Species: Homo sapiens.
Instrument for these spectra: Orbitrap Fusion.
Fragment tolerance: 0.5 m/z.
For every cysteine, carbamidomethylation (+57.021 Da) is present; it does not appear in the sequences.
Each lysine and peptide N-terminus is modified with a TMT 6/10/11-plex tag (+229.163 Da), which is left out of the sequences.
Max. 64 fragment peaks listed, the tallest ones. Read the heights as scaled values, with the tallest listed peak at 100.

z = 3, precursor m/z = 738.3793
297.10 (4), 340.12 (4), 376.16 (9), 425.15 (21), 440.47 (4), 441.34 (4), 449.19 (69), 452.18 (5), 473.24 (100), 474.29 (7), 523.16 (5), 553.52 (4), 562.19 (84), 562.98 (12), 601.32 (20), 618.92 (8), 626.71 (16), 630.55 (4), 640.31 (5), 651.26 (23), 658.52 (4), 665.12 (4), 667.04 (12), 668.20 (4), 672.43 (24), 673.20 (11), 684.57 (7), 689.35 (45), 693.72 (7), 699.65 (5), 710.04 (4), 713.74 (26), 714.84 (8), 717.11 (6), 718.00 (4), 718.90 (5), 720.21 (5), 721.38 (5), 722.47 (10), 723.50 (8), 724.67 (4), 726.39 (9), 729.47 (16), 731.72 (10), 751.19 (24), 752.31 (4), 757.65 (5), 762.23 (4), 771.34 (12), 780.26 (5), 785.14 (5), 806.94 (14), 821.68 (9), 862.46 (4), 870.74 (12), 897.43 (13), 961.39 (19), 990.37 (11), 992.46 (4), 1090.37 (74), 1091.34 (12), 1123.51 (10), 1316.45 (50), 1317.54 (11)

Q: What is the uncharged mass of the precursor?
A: 2212.116 Da. Working: subtract the proton mass 1.00728 from the m/z, then multiply by 3.

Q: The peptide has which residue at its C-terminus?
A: Lysine, K.

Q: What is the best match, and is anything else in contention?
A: EGS[Phospho]PAPLEPEPGAAQPK, probability 0.99

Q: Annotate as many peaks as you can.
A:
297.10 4 ?
340.12 4 ?
376.16 9 y1
425.15 21 ?
440.47 4 ?
441.34 4 ?
449.19 69 y7++
452.18 5 ?
473.24 100 y2
474.29 7 y2 M+1
523.16 5 ?
553.52 4 ?
562.19 84 y9++
562.98 12 ?
601.32 20 y3
618.92 8 ?
626.71 16 y10++
630.55 4 ?
640.31 5 ?
651.26 23 ?
658.52 4 ?
665.12 4 ?
667.04 12 ?
668.20 4 ?
672.43 24 y4
673.20 11 ?
684.57 7 ?
689.35 45 ?
693.72 7 ?
699.65 5 ?
710.04 4 ?
713.74 26 ?
714.84 8 ?
717.11 6 ?
718.00 4 ?
718.90 5 ?
720.21 5 ?
721.38 5 ?
722.47 10 b13-H3PO4++
723.50 8 ?
724.67 4 ?
726.39 9 y5-NH3
729.47 16 ?
731.72 10 y12++
751.19 24 b5
752.31 4 b5 M+1
757.65 5 ?
762.23 4 b13-H2O++
771.34 12 b13++
780.26 5 ?
785.14 5 ?
806.94 14 b14++ or y14-H2O++
821.68 9 ?
862.46 4 ?
870.74 12 b15++ or b16-H3PO4++
897.43 13 y7
961.39 19 b7
990.37 11 ?
992.46 4 b8-H3PO4
1090.37 74 b8
1091.34 12 b8 M+1
1123.51 10 y9
1316.45 50 b10
1317.54 11 b10 M+1

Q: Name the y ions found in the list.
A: y1, y2, y3, y4, y7, y9, y10 and y12.